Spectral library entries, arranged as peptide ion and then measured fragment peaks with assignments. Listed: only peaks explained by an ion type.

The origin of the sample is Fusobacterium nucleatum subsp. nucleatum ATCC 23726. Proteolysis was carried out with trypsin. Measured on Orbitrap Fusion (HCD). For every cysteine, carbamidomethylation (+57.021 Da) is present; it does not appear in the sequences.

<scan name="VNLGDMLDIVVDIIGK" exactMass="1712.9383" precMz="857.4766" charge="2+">
<peak_mz>147.113 186.124 197.092 201.124 204.135 213.160 214.119 229.119 285.157 286.140 304.097 314.172 317.219 327.204 328.188 342.203 360.161 400.184 417.182 427.257 430.304 441.272 475.187 482.226 499.252 545.331 644.400 726.353 743.469 971.581 1084.664 1215.704 1387.755</peak_mz>
<int>11 13 22 6 34 7 100 12 6 20 8 14 30 9 22 10 10 9 9 23 19 14 6 10 7 27 28 6 23 29 18 7 15</int>
<label>"y1+" "a2+" "b2-NH3+" "internal LD-CO" "y2+" "internal IV" "b2+" "internal LD" "internal NLG" "internal LGD" "internal GDM" "internal VVD" "y3+" "b3+" "internal DIV" "internal LDI" "internal DML" "internal NLGD" "internal LGDM" "internal DIVV" "y4+" "internal LDIV" "internal DMLD" "b5-NH3+" "b5+" "y5+" "y6+" "b7-NH3+" "y7+" "y9+" "y10+" "y11+" "y13+"</label>
</scan>
ID confidence: 99%

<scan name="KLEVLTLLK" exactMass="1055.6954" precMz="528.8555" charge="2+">
<peak_mz>101.107 129.102 130.086 147.113 224.176 225.160 242.186 260.197 296.197 310.213 314.208 328.223 353.219 354.202 371.229 373.282 427.292 443.251 470.298 474.329 520.344 583.383 587.414 666.420 684.430 686.482 769.520 779.504 797.515 815.525 928.609</peak_mz>
<int>6 100 25 40 8 7 10 24 5 12 5 6 5 4 6 12 6 10 5 17 5 7 12 11 12 14 5 7 16 36 25</int>
<label>"a1+" "y1-H2O+" "y1-NH3+" "y1+" "b2-H2O+" "b2-NH3+" "b2+" "y2+" "internal VLT-H2O" "internal LTL-H2O" "internal VLT" "internal LTL" "b3-H2O+" "b3-NH3+" "b3+" "y3+" "internal VLTL" "internal EVLT" "b4+" "y4+" "prec-NH3++" "b5+" "y5+" "b6-H2O+" "b6+" "y6+" "a7+" "b7-H2O+" "b7+" "y7+" "y8+"</label>
</scan>
ID confidence: 99%

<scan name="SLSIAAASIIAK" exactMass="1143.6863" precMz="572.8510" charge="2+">
<peak_mz>129.102 130.086 147.113 157.134 173.129 183.113 185.129 201.124 218.150 230.114 254.150 270.145 272.161 288.156 301.151 331.235 343.198 383.230 385.246 444.319 454.267 525.304 531.351 596.341 602.388 673.425 744.463 857.547 944.579</peak_mz>
<int>14 4 10 3 100 3 3 42 11 3 7 28 7 15 4 15 9 4 4 4 3 5 8 5 10 16 33 5 13</int>
<label>"y1-H2O+" "y1-NH3+" "y1+" "internal IA-CO" "a2+" "b2-H2O+" "internal IA" "b2+" "y2+" "internal AAS" "internal SIA-H2O" "b3-H2O+" "internal SIA" "b3+" "internal AAAS" "y3+" "internal SIAA" "b4-H2O+" "internal LSIA" "y4+" "b5-H2O+" "b6-H2O+" "y5+" "b7-H2O+" "y6+" "y7+" "y8+" "y9+" "y10+"</label>
</scan>
ID confidence: 99%

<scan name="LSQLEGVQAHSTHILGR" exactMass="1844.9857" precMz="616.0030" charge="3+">
<peak_mz>173.129 175.119 183.113 187.072 201.124 216.098 225.124 232.141 243.134 285.156 300.156 311.172 329.182 345.225 451.753 458.310 460.758 496.276 551.300 551.795 560.305 595.369 609.839 638.351 693.867 696.416 702.872 759.414 783.449 814.436 814.932 866.959 920.508 991.544 1102.578 1119.603 1275.693 1404.733</peak_mz>
<int>28 13 8 11 20 36 9 22 13 15 14 25 24 38 10 24 31 17 18 29 14 29 15 53 26 35 41 38 100 7 18 9 88 65 10 47 15 11</int>
<label>"a2+" "y1+" "b2-H2O+" "internal EG" "b2+" "internal SQ" "internal LE-H2O" "y2+" "internal LE" "internal GVQ" "internal LEG" "b3-H2O+" "b3+" "y3+" "y8-H2O++" "y4+" "y8++" "y9++" "y10-H2O++" "y10-NH3++" "y10++" "y5+" "y11++" "y12++" "y13-H2O++" "y6+" "y13++" "y14++" "y7+" "y15-H2O++" "y15-NH3++" "y16++" "y8+" "y9+" "y10-NH3+" "y10+" "y12+" "y13+"</label>
</scan>
ID confidence: 99%

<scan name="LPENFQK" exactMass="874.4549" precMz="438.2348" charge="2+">
<peak_mz>120.081 129.102 130.086 147.113 183.149 257.161 258.145 275.172 381.693 404.230 422.241 519.257 536.283 647.316 648.303 665.326 762.379</peak_mz>
<int>100 91 37 49 16 80 38 30 64 43 25 20 55 21 18 67 52</int>
<label>"immonium F" "y1-H2O+" "y1-NH3+" "y1+" "a2+" "y2-H2O+" "y2-NH3+" "y2+" "y6++" "y3-H2O+" "y3+" "y4-NH3+" "y4+" "y5-H2O+" "y5-NH3+" "y5+" "y6+"</label>
</scan>
ID confidence: 99%